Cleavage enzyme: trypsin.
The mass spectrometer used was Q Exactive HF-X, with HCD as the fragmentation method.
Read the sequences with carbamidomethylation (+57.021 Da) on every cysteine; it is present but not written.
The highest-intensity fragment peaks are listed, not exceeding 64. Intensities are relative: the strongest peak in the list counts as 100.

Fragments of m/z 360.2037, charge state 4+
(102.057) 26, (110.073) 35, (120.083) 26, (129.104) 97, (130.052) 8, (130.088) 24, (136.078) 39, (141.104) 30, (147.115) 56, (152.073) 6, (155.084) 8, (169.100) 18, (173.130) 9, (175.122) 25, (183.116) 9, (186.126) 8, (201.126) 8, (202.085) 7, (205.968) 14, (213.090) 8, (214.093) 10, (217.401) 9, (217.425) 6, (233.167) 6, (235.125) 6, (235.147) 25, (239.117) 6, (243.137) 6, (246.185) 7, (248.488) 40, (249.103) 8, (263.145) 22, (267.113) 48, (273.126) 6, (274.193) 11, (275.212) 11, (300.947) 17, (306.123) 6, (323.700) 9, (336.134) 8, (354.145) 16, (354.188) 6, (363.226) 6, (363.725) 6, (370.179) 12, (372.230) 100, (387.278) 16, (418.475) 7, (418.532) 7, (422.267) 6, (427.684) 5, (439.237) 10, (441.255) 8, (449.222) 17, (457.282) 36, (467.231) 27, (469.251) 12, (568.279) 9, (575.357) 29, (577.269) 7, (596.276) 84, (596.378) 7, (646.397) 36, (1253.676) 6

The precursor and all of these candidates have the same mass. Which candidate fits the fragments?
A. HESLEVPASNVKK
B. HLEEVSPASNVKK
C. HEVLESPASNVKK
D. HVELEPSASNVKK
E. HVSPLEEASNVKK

Answer: A, HESLEVPASNVKK.

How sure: near certain
Identified fragments:
372.230  y7++
129.104  y1-H2O
596.276  b5
147.115  y1
267.113  b2
248.488  y7+++
646.397  y6
110.073  Imm-H
141.104  int(PA-CO)
575.357  y5
467.231  b4
102.057  Imm-E
130.088  y1-NH3
169.100  int(PA)
449.222  b4-H2O
354.145  b3
370.179  int(PASN)
275.212  y2
439.237  a4
323.700  y6++
183.116  int(SL-H2O)
173.130  int(SL-CO)
568.279  a5
249.103  b2-H2O
201.126  int(SL)
336.134  b3-H2O
202.085  int(SN)
239.117  a2
273.126  int(ASN)
243.137  int(LE)
363.226  y7-H2O++